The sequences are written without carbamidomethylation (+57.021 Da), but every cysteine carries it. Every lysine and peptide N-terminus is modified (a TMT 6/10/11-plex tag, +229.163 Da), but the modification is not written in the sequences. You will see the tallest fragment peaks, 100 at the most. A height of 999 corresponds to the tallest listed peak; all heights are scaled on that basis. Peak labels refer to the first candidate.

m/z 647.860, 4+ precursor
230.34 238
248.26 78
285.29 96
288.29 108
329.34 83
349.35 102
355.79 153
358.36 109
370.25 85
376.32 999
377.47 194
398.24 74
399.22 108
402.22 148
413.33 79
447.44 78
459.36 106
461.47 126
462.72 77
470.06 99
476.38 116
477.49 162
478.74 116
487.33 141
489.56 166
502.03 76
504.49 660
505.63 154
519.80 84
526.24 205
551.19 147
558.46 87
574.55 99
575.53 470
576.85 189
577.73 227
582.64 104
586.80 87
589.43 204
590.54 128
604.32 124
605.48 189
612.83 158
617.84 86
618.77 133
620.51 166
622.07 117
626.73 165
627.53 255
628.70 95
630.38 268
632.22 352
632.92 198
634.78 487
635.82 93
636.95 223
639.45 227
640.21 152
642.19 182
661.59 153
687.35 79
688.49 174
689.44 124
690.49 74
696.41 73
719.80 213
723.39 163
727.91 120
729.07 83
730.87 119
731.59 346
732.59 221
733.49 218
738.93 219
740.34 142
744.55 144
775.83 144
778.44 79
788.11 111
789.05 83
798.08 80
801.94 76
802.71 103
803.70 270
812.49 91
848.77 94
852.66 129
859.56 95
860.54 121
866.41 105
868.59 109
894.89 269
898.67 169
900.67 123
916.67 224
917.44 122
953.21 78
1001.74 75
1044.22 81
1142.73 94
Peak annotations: {"349.35": "a1", "358.36": "y1-H2O", "376.32": "y1", "377.47": "y1 isotope", "413.33": "y5++", "476.38": "b2", "504.49": "y2", "505.63": "y2 isotope", "558.46": "y3-NH3 or y12+++", "575.53": "y3", "589.43": "b3", "696.41": "b12-H2O++", "731.59": "b5", "802.71": "b6", "859.56": "b7", "898.67": "b8-H2O", "916.67": "b8"}
Likeliest peptide: M[Oxidation]VLAAAGGVEHQQLLDLAQK, carrying a sodium ion in place of a proton (+21.982 Da) at an undetermined site (90%)
Protein: Cytochrome b-c1 complex subunit 1, mitochondrial (Uqcrc1, Q9CZ13) | Location: 229-248

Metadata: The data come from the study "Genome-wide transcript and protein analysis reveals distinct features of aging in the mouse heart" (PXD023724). Taxonomy: Mus musculus. Sample conditions: strain: Diversity Outbred; material: heart; mixed in run: 10 mice of ages 6, 12 and 18 months, both sexes. Proteolysis: trypsin. Note that the data were acquired on Orbitrap Fusion with CID fragmentation. MS2 resolution: low (0.5 m/z tolerance).